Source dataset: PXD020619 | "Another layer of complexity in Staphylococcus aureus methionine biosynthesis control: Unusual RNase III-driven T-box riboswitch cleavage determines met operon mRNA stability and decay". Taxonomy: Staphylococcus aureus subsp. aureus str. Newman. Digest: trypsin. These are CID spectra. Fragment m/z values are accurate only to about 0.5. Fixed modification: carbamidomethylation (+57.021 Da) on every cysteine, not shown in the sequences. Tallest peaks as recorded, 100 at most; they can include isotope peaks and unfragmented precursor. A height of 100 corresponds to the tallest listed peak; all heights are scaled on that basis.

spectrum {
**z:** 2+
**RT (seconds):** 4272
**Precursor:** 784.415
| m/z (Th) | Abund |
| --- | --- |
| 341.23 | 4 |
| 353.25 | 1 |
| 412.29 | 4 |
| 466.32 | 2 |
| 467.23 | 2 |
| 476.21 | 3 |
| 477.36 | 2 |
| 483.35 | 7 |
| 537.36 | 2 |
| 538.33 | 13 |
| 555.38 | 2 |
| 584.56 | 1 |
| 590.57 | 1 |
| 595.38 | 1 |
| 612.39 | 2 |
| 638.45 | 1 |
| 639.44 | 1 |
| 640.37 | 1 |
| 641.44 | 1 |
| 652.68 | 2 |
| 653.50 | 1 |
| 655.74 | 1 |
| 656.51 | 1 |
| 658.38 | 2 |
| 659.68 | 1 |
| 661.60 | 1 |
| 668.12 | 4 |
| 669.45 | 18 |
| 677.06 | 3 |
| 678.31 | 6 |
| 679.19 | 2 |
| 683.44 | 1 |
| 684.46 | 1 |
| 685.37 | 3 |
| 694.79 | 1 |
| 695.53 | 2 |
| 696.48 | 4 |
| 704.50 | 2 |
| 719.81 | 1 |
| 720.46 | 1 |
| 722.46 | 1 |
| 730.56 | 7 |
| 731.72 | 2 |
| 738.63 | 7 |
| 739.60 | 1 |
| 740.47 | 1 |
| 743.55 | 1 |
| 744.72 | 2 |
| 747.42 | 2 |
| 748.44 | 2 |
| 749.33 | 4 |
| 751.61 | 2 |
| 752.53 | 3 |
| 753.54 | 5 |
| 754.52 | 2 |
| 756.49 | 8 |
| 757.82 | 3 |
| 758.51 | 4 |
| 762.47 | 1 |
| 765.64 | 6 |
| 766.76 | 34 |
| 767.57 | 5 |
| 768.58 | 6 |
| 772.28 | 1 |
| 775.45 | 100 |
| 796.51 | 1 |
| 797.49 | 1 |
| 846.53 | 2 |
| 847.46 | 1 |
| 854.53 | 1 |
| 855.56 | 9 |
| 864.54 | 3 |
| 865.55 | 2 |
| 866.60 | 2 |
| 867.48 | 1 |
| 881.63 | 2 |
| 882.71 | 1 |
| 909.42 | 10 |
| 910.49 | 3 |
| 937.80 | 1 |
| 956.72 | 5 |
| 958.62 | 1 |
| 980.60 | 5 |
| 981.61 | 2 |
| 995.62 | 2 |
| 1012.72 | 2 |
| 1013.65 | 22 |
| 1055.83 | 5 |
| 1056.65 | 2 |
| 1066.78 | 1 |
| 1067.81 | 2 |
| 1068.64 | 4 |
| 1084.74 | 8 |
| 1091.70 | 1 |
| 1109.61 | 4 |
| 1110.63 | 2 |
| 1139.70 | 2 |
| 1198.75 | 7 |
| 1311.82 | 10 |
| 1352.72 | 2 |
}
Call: QQLNAGTSVWAAGVR[+10.0083] - almost certain
Mods: a heavy SILAC label on R15
Calculated mass: 1566.8142 Da
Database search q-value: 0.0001
Source protein: Type II NADH:quinone oxidoreductase (SAV0941, Q99VE0)
Position in protein: 252-266
Organism: Staphylococcus aureus
Precursor neutral mass: 1566.815 Da
Stretches of unproven order: G13-R15
Ions assigned:
- parent-H2O++, 775.45
- y10+, 1013.65
- y6+, 669.45
- b5-NH3+, 538.33
- y13+, 1311.82
- y8+, 855.56
- y11+, 1084.74
- y12+, 1198.75
- y5+, 483.35
- y7+, 768.58
- y9+, 956.72
- b7-NH3+, 696.48
- y4+, 412.29
- y3+, 341.23
- b10-NH3+, 1068.64
- y10-H2O+, 995.62
- b9-H2O+, 881.63
- b6+, 612.39
- b5+, 555.38
- b9-H2O+ iso1, 882.71